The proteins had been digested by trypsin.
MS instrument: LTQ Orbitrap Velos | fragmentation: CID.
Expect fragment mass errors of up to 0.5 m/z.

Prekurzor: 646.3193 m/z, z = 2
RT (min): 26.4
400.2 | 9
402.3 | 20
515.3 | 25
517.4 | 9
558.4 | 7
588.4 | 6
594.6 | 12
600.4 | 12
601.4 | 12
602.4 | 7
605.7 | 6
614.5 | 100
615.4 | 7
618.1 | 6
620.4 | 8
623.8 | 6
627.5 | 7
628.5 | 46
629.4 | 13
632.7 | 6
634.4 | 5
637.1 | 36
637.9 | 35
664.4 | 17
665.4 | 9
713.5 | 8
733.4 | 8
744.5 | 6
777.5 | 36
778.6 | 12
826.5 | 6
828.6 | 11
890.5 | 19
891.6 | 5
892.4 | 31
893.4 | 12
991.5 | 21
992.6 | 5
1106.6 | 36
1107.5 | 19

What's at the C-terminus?
R, arginine.

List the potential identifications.
1. GKDVDIM(+15.99)DNLR - high, 99%

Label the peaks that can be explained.
mz,ion
400.2,b4+
402.3,y3+
515.3,b5+
517.4,y4+
600.4,a6+
618.1,y10++
628.5,b6+
629.4,b6+ isotope
637.1,parent-H2O++
664.4,y5+
665.4,y5+ isotope
777.5,y6+
778.6,y6+ isotope
890.5,b8+
891.6,b8+ isotope
892.4,y7+
893.4,y7+ isotope
991.5,y8+
992.6,y8+ isotope
1106.6,y9+
1107.5,y9+ isotope

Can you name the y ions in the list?
y3, y4, y5, y6, y7, y8, y9 and y10.

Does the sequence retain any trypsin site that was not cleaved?
1 skipped, after K2.

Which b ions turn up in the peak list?
b4, b5, b6 and b8.